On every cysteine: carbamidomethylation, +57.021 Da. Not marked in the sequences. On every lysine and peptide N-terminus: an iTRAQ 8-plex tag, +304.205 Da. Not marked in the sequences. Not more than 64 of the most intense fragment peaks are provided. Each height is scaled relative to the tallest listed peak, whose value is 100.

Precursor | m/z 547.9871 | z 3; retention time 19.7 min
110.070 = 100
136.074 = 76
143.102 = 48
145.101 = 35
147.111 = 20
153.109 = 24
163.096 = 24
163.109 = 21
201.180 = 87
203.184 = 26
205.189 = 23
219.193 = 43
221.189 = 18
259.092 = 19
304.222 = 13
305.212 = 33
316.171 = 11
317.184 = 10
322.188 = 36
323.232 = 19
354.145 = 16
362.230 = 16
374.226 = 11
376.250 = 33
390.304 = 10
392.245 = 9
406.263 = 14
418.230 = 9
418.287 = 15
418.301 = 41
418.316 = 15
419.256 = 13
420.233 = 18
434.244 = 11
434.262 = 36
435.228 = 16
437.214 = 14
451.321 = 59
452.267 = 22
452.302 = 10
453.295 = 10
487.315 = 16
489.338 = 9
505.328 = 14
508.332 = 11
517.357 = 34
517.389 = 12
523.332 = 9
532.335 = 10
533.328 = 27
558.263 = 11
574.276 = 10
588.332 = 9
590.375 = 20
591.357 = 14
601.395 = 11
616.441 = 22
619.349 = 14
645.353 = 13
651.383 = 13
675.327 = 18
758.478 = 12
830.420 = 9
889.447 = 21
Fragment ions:
H immonium 110.070
b1+ 418.301
y2+ 322.188
b2+ 517.357
whole tag 305.212
b3+ 616.441
y7+ 889.447
y5+ 675.327
y3+ 437.214
a1+ 390.304
y4+ 574.276
Interpretation: IVVHTLTHDFR
Confidence: 99%
Alternative assignments: none in contention
PTMs: only the fixed ones; Molecular formula: C68[13C]7H120N21[15N]O19; Calculated monoisotopic mass: 1640.9305 Da; Precursor error: +5.4 ppm; Backbone bonds with an ion: 8 of 10; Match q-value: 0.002

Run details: This one is from Arachis hypogaea. The sample: run type: fraction series; material: shell; extract: high-pH reversed-phase peptide fraction; itraq channels: mixed treatment conditions. Proteins were cut into peptides with trypsin. MS/MS acquired on TripleTOF 5600.